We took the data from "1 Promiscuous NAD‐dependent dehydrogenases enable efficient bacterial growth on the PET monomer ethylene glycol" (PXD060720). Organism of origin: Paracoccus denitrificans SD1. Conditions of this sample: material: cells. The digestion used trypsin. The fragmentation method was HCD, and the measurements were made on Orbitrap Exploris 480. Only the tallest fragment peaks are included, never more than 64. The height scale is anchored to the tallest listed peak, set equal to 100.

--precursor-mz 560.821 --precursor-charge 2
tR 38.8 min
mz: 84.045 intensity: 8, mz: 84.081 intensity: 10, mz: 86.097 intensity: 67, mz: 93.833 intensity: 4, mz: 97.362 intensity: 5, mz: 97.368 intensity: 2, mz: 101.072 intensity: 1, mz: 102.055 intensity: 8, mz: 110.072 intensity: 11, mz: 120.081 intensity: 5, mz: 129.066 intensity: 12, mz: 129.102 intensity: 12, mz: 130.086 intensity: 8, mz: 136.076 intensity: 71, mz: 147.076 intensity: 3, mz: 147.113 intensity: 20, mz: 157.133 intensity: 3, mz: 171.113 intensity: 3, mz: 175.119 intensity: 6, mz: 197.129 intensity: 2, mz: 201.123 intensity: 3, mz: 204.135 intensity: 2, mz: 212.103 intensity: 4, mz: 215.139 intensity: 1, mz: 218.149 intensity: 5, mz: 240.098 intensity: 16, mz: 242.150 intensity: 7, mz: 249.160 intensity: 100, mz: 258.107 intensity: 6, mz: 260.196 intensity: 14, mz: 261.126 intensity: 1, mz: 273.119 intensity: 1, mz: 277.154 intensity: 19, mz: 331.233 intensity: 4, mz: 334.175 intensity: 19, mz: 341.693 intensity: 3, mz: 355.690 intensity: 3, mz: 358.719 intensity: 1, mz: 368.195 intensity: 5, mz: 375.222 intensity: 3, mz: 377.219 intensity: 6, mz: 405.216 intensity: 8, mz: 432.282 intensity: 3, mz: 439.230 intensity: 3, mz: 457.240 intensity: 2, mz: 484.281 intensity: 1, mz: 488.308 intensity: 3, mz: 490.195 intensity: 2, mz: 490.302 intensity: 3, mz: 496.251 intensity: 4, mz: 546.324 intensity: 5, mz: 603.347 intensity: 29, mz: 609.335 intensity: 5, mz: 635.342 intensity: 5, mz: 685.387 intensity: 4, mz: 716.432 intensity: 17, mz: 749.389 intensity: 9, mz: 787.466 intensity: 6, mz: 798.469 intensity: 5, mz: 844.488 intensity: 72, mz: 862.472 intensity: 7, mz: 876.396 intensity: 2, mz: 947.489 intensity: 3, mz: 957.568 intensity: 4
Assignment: YIGAIGGGTIAK [0.99]
Mods: none | Chemical formula: C51H85N13O15 | Cleavages seen: 10 of 11 | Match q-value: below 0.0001 | Residues the ladder does not order: none
Peak labels: {"y1": 147.11, "y2": 218.15, "y3": 331.23, "y4": 432.28, "y6": 546.32, "y7": 603.35, "y8": 716.43, "y8²⁺": 358.72, "y9": 787.47, "y10": 844.49, "y11": 957.57, "b2": 277.15, "b3": 334.18, "b4": 405.22, "y1-H2O": 129.10, "y1-NH3": 130.09, "y2-NH3": 201.12, "a2": 249.16, "a4": 377.22, "internal GA-CO": 101.07, "internal GA": 129.07, "internal IG": 171.11, "internal TI-H2O": 197.13, "internal TI": 215.14, "internal IGA": 242.15, "internal GGGT": 273.12, "Imm-K-NH3": 84.08, "Imm-L/I": 86.10, "Imm-Y": 136.08}
Looks chimeric with: EQLNM(ox)LDIK, charge 2, m/z 560.29; its peaks: b2 258.11, y2 260.20, y3 375.22, y4 488.31, y5 635.34, y6 749.39, y7 862.47